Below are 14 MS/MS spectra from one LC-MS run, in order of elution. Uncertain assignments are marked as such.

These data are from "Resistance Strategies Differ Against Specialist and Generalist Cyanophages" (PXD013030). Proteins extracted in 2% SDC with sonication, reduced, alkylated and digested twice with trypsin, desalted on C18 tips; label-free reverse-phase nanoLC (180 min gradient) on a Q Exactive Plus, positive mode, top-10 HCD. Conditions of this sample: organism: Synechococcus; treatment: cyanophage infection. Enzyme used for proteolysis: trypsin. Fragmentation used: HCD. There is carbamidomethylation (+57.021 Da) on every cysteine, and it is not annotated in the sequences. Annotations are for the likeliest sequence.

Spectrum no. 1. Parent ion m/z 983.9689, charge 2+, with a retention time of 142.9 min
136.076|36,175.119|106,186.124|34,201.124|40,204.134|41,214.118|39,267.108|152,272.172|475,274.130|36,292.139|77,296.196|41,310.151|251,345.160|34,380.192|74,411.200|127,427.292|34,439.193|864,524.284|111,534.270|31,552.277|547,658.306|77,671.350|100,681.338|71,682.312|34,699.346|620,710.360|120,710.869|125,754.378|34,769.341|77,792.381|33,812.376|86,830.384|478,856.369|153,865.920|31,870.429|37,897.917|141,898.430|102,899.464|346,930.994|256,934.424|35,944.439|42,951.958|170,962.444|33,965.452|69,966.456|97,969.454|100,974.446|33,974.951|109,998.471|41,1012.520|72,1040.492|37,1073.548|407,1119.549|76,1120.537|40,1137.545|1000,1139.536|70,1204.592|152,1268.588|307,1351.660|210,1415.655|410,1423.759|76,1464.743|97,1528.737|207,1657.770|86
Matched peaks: -
ID: unidentified

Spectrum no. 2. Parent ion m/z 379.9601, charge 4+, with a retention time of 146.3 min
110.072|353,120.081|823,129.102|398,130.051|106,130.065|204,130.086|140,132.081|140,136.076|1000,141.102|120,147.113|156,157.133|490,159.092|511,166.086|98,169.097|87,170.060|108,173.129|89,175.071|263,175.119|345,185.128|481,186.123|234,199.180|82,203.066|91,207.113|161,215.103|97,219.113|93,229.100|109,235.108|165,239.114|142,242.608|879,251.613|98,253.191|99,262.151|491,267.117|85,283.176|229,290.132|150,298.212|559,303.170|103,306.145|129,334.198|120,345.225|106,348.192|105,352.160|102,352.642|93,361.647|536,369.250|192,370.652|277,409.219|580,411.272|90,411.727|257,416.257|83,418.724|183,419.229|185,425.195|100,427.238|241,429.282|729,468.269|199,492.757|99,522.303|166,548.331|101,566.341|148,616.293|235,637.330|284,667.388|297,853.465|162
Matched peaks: y1 = 147.113, y4 = 429.282, y5 = 566.341, y6 = 667.388, y6^2 = 334.198, y7 = 853.465, y7^2 = 427.238, y8^2 = 492.757, b2 = 185.128, b3 = 298.212, b4 = 369.250, y1-H2O = 129.102, y1-NH3 = 130.086, y4-H2O = 411.272, y7-NH3^2 = 418.724, a2 = 157.133, int PGK = 283.176, int LAY = 348.192, int WTH = 425.195, immonium H = 110.072, immonium Y = 136.076, immonium W = 159.092, y7-NH3^2 isotope = 419.229
ID: ALLAYMWTHPGKK picked at isotope +1
Conf.: 99%
Formula: C72H110N18O16S
Bond coverage: 9 of 12

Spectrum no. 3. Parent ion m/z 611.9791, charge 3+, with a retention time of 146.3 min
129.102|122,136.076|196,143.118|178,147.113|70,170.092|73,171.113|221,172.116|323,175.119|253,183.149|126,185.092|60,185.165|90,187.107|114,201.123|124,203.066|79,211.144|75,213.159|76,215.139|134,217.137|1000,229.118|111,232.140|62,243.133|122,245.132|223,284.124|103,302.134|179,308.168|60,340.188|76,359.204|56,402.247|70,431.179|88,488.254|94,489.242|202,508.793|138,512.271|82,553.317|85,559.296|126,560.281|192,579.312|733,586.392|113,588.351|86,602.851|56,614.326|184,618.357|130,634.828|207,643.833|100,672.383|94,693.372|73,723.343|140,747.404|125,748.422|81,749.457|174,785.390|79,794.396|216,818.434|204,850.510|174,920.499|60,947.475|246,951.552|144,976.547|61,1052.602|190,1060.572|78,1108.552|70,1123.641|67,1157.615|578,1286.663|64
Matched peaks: y1 = 175.119, y5 = 618.357, y6 = 747.404, y7 = 818.434, y8 = 947.475, y9 = 1060.572, y10 = 1157.615, y10^2 = 579.312, y11 = 1286.663, y11^2 = 643.833, y12^2 = 693.372, y14^2 = 794.396, b2 = 245.132, y11-H2O^2 = 634.828, y14-H2O^2 = 785.390, a2 = 217.137, int PL-CO = 183.149, int LS = 201.123, int SD = 203.066, int PL = 211.144, int LE-CO = 215.139, int VE = 229.118, int LE = 243.133, int SDV-H2O = 284.124, int SDV = 302.134, int EPL = 340.188, int SDVE = 431.179
ID: MLSDVEPLEAESLKDR picked at isotope +2
Conf.: 99%
Formula: C77H130N20O29S
Bond coverage: 10 of 15

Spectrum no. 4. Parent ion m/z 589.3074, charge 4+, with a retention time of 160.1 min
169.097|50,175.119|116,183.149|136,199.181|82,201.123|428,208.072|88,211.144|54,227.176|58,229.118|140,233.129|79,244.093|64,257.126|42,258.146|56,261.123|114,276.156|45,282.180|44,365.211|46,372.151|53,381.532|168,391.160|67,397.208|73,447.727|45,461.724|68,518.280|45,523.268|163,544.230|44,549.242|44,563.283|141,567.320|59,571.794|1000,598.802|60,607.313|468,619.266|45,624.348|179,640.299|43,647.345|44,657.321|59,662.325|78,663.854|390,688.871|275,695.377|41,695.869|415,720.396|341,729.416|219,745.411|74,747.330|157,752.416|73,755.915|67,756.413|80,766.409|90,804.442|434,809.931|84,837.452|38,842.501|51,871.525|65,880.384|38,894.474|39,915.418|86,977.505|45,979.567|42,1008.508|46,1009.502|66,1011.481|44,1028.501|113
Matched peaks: y1 = 175.119, y9^2 = 523.268, y10^2 = 571.794, y10^3 = 381.532, y11^2 = 607.313, y12^2 = 663.854, y13^2 = 720.396, y14^2 = 755.915, y15^2 = 804.442, b2 = 229.118, b5 = 619.266, b6 = 747.330, b8 = 915.418, b9 = 1028.501, y10-NH3^2 = 563.283, y11-NH3^2 = 598.802, b9-NH3 = 1011.481, a2 = 201.123, int PA = 169.097, int LI-CO = 199.181, int LI = 227.176, int DQ = 244.093, int QQ = 257.126, int PAL = 282.180, int DQQ = 372.151, int FDQ = 391.160, y14^2 isotope = 756.413
ID: DLFDQQPALIAPGGNAYTHR[Methyl]R
Conf.: 75%
Alternatives: anything else (prob. 25%)

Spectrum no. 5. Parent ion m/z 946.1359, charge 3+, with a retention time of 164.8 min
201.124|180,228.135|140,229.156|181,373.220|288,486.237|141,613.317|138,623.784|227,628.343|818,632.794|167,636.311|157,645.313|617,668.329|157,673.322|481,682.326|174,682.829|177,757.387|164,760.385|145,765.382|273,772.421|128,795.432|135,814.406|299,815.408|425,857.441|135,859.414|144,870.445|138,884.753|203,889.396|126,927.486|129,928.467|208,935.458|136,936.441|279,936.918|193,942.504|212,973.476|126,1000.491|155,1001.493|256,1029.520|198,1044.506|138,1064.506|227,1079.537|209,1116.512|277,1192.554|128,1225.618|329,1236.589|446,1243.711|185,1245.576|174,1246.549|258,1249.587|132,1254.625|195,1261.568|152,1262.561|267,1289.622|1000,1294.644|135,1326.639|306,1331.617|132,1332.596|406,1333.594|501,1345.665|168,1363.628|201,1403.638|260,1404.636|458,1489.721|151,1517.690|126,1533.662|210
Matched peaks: y5 = 636.311, y7 = 935.458, y8 = 1064.506, y9 = 1192.554, y10 = 1289.622, y10^2 = 645.313, y23^2 = 1326.639, y23^3 = 884.753, b19^2 = 1044.506, b24^2 = 1345.665, y10-CH4SO = 1225.618, y10-CH4SO^2 = 613.317, b15-H2O^2 = 765.382, b16-NH3^2 = 814.406
ID: AIPNTHLVM[Oxidation]HGSSSVPQEWLDM[Oxidation]INK
Conf.: 35%
Alternatives: anything else (prob. 65%)

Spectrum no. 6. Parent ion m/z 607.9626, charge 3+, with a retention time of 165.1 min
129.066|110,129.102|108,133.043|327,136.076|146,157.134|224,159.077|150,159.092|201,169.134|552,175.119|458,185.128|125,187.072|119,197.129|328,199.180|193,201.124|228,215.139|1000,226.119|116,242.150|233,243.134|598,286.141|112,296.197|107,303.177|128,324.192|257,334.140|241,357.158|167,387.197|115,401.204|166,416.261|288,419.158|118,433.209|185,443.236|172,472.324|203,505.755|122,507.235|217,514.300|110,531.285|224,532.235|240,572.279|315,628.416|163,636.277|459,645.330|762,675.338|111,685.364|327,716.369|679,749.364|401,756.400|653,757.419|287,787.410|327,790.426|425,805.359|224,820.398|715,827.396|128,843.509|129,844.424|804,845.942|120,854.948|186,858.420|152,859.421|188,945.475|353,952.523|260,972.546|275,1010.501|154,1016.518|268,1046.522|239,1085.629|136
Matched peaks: y1 = 175.119, y4 = 507.235, y5 = 636.277, y6 = 749.364, y7 = 820.398, y9 = 1016.518, b4 = 419.158, b6 = 645.330, b7 = 805.359, y4-CH4SO = 443.236, y5-CH4SO = 572.279, y6-CH4SO = 685.364, y7-CH4SO = 756.400, y9-CH4SO = 952.523, int CPV = 357.158, int SAEL = 401.204, immonium C(cam) = 133.043
ID: MSAELICPVAIEQGM[Oxidation]R picked at isotope +1
Conf.: 60%
Alternatives: MTGELICPVAIEQGM[Oxidation]R picked at isotope +1 (prob. 40%)
The fragments do not clearly separate these candidates.

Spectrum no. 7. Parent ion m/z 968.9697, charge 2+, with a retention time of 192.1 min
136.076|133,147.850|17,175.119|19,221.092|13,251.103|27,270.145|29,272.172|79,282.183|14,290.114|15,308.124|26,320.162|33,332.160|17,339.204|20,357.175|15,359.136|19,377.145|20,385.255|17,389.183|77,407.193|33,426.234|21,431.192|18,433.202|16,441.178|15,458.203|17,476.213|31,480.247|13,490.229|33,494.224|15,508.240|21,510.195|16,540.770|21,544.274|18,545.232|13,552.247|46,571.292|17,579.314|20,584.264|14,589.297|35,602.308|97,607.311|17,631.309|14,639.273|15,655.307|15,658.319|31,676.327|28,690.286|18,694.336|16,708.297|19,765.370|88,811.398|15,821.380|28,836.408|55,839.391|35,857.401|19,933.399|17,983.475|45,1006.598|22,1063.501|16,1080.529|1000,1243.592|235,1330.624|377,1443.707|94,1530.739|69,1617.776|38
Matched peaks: -
ID: unidentified

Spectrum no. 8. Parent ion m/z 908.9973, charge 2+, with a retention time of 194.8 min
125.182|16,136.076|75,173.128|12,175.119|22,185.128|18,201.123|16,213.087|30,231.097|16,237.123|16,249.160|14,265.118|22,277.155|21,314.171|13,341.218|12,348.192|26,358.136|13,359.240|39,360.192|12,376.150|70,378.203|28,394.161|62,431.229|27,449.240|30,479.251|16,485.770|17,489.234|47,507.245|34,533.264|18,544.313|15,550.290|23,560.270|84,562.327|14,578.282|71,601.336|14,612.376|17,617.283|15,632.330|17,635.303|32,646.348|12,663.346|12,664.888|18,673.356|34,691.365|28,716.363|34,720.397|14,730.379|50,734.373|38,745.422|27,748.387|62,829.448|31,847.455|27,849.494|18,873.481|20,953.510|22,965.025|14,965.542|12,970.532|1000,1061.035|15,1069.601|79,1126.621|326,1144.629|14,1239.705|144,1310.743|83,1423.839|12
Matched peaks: y1 = 175.119, y7 = 745.422, y9 = 873.481, y10 = 970.532, y10^2 = 485.770, y11 = 1069.601, y12 = 1126.621, y13 = 1239.705, y14 = 1310.743, y15 = 1423.839, b2 = 231.097, b3 = 394.161, b4 = 507.245, b5 = 578.282, b6 = 691.365, b7 = 748.387, b8 = 847.455, y10-NH3 = 953.510, b2-H2O = 213.087, b3-H2O = 376.150, b4-H2O = 489.234, b5-H2O = 560.270, b6-H2O = 673.356, b7-H2O = 730.379, b8-H2O = 829.448, a4 = 479.251, a5 = 550.290, a7 = 720.397, int LA = 185.128, int TY-CO = 237.123, int YL-CO = 249.160, int TY = 265.118, int YL = 277.155, int VAE[Methyl] = 314.171, int ALGV = 341.218, int YLA = 348.192, int TYL-H2O = 360.192, int TYL = 378.203, int TYLA = 449.240, immonium Y = 136.076
ID: ETYLALGVPGASVAE[Methyl]GIR
Conf.: 75%
Alternatives: ETYLALGVPGASVAEGIR[Methyl] (prob. 5%); anything else (prob. 20%)
The peaks do not settle the modification site.

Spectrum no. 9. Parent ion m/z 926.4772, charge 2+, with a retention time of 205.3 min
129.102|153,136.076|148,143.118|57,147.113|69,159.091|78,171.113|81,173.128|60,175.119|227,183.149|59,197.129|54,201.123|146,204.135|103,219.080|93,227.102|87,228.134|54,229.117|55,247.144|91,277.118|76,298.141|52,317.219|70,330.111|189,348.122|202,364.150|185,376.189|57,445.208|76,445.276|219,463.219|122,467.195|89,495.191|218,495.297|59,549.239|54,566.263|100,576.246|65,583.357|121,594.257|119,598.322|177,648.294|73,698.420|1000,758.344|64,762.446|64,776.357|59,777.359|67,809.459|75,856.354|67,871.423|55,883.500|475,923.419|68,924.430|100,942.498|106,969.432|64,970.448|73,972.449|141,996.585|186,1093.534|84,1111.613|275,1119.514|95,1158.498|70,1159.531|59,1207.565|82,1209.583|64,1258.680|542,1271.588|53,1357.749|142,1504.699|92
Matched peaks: y1 = 147.113, y2 = 204.135, y3 = 317.219, y5 = 445.276, y8 = 698.420, y10 = 883.500, y11 = 996.585, y12 = 1111.613, y13 = 1258.680, y14 = 1357.749, b2 = 219.080, b3 = 348.122, b4 = 495.191, b5 = 594.257, b7 = 856.354, b8 = 969.432, y1-H2O = 129.102, y9-NH3 = 809.459, b3-H2O = 330.111, b5-H2O = 576.246, a4 = 467.195, a5 = 566.263, int IG-CO = 143.118, int IG = 171.113, int N[Deamidated]I-CO = 201.123, int VGA = 228.134, int N[Deamidated]I = 229.117, int FV = 247.144, int EF = 277.118, int SEF = 364.150, int EFV = 376.189, int SEFV = 463.219, int PGVGAL = 495.297
ID: MSEFVFN[Deamidated]IGQPGVGALGK
Conf.: 90%
Formula: C84H130N20O25S
Bond coverage: 12 of 17

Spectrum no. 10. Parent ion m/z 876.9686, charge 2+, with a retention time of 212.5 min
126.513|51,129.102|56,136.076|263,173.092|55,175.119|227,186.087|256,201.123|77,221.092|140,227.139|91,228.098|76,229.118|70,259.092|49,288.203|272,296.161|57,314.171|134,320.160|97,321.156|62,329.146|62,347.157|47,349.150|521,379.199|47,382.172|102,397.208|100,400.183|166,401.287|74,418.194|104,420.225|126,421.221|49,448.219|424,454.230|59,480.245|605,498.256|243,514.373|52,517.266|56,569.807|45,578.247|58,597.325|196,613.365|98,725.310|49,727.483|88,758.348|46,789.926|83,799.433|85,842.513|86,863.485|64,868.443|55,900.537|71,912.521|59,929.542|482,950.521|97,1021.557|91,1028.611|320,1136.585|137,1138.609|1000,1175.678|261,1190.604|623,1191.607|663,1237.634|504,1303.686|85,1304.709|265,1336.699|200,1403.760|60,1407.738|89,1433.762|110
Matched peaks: -
ID: no reliable match

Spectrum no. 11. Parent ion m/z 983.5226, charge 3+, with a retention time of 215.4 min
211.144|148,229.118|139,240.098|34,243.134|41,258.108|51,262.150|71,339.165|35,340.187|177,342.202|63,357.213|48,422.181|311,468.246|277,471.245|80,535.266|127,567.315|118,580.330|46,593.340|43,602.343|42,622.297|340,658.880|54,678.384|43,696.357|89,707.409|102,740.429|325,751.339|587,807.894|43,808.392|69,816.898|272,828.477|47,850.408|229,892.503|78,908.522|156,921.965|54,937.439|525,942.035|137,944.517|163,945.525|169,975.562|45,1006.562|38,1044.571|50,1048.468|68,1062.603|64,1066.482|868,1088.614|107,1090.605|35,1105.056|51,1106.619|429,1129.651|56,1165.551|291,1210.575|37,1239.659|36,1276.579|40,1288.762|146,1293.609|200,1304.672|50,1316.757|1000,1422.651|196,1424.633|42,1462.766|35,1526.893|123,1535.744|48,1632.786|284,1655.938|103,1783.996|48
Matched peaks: y2 = 262.150, y3 = 422.181, y4 = 535.266, y5 = 622.297, y6 = 751.339, y7 = 850.408, y8 = 937.439, y9 = 1066.482, y10 = 1165.551, y11 = 1293.609, y12 = 1422.651, y13 = 1535.744, y14 = 1632.786, y14^2 = 816.898, y16^2 = 921.965, y25^3 = 944.517, b2 = 229.118, b3 = 342.202, b4 = 471.245, b6 = 740.429, b8 = 908.522, y9-H2O = 1048.468, y11-NH3 = 1276.579, y14-H2O^2 = 807.894, y14-NH3^2 = 808.392, int PL = 211.144, int EQ-H2O = 240.098, int LE = 243.134, int EQ = 258.108, int PIE = 340.187, int PIEQ = 468.246, int PIEQV = 567.315, int PLPIEQ = 678.384, int PIEQVE = 696.357
ID: DLLELRPAPVPLPIEQVESVESICSR picked at isotope +2
Conf.: 90%
Formula: C129H216N34O42S
Bond coverage: 20 of 25

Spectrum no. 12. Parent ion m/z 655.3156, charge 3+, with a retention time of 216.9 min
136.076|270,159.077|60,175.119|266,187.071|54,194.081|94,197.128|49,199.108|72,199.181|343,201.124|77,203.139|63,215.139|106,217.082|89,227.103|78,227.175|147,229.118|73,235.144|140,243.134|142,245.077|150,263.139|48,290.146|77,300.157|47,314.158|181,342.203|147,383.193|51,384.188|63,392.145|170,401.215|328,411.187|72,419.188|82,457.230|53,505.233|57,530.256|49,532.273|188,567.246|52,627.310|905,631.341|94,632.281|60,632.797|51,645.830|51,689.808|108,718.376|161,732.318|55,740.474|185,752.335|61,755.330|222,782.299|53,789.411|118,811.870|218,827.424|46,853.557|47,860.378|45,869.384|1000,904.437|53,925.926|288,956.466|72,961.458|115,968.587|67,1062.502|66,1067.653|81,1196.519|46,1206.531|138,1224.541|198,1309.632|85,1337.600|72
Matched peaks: y1 = 175.119, y3 = 401.215, y4 = 530.256, y5 = 627.310, y5^2 = 314.158, y7 = 827.424, y8 = 956.466, y12^2 = 689.808, y13^2 = 755.330, y14^2 = 811.870, y15^2 = 869.384, y16^2 = 925.926, b2 = 227.175, b3 = 342.203, b11 = 1224.541, y3-NH3 = 384.188, y15-H2O^2 = 860.378, b11-H2O = 1206.531, a2 = 199.181, int PE-CO = 199.108, int SI = 201.124, int ES = 217.082, int PE = 227.103, int LD = 229.118, int DE = 245.077
ID: ILDLMDAVDESIPEPER, carrying a sodium ion in place of a proton (+21.982 Da) at an undetermined site
Conf.: 90%

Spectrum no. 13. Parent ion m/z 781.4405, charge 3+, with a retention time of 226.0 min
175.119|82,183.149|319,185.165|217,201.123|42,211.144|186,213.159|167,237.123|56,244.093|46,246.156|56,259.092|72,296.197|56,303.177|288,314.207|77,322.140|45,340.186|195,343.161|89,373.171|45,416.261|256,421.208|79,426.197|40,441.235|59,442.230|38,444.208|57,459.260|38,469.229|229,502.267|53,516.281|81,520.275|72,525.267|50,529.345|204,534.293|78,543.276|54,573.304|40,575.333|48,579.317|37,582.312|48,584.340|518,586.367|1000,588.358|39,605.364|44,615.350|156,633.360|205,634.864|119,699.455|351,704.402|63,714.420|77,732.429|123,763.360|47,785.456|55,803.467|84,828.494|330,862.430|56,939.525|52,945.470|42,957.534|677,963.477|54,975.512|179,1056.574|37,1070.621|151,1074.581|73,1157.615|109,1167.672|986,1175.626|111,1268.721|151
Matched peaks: -
ID: no reliable match

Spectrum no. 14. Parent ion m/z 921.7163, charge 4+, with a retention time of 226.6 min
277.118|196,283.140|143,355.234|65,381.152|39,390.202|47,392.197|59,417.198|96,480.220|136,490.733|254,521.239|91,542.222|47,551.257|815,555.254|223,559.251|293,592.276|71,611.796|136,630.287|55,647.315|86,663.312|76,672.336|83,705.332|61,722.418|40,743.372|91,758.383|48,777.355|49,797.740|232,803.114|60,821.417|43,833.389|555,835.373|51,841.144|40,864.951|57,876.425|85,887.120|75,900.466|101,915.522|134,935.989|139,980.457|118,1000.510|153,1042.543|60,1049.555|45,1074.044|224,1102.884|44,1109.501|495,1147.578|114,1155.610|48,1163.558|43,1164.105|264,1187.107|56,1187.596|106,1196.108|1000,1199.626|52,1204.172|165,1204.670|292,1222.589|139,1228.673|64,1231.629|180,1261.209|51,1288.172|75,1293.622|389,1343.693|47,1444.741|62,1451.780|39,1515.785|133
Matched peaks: y12 = 1444.741, y13 = 1515.785, y15^2 = 864.951, y16^2 = 900.466, y17^2 = 935.989, y18^2 = 1000.510, y19^2 = 1074.044, y20^2 = 1147.578, y21^2 = 1196.108, y21^3 = 797.740, y22^2 = 1231.629, y22^3 = 821.417, y23^2 = 1288.172, b3 = 381.152, b4 = 480.220, b5 = 551.257, b7 = 705.332, b8 = 833.389, b8^2 = 417.198, b9 = 980.457, b9^2 = 490.733, b10 = 1109.501, b10^2 = 555.254, b11 = 1222.589, b11^2 = 611.796, b12 = 1293.622, b12^2 = 647.315, y13-CH4SO = 1451.780, y21-CH4SO^2 = 1164.105, y21-H2O^2 = 1187.107, y21-NH3^2 = 1187.596, y22-CH4SO^2 = 1199.626, y24-H2O^2 = 1343.693, int FE = 277.118, int PGQ = 283.140, int QLL = 355.234, int FEI = 390.202, int PFF = 392.197, int PFFE = 521.239, int PGQFE = 559.251, int PFFEA = 592.276, int PFFEAA = 663.312, int PGQFEI = 672.336
ID: HNEVAPGQFEIAPFFEAANVASDH[Oxidation]QQLLM[Oxidation]TVLK
Conf.: 35%
Alternatives: HNEVAPGQFEIAPFFEAANVASDH[Oxidation]QQLIM[Oxidation]TVLK (prob. 35%); anything else (prob. 30%)
The sequence fits with Ile and with Leu.